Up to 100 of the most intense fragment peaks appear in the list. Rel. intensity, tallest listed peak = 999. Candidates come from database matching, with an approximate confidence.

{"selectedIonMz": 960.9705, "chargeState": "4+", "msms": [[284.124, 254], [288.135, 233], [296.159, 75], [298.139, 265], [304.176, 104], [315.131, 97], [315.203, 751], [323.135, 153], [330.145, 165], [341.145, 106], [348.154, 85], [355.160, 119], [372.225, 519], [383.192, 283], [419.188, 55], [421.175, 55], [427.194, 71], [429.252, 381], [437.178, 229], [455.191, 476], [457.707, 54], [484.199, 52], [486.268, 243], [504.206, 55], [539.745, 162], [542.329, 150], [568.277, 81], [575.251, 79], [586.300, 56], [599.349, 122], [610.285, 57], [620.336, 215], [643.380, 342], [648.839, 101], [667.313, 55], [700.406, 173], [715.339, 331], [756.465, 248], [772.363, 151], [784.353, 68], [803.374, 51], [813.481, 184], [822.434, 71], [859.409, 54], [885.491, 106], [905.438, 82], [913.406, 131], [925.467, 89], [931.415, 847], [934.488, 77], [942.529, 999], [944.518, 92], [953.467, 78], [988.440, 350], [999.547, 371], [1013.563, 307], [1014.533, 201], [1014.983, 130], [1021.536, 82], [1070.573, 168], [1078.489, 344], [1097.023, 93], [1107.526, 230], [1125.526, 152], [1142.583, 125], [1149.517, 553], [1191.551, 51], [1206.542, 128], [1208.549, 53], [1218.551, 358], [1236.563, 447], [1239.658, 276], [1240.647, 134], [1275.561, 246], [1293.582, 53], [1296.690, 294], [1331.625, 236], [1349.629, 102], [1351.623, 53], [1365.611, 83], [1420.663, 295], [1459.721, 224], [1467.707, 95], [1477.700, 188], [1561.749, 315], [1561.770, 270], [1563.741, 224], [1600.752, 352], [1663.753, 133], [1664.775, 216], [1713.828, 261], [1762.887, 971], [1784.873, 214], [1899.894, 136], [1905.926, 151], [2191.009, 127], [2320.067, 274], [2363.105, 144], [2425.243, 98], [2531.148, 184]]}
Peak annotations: none
Candidate: unidentified

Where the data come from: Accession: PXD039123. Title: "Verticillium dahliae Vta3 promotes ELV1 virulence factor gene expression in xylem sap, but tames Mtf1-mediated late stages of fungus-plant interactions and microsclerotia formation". Species: Verticillium dahliae JR2. The sample: strain: JR2; material: mycelium; medium: potato dextrose medium; time: 5 days growth; extract: GFP-Trap pull-down eluate. Proteins were cut into peptides with trypsin. The instrument was Q Exactive HF. Processing: isotope clusters collapsed and converted to charge 1; other peaks left as measured.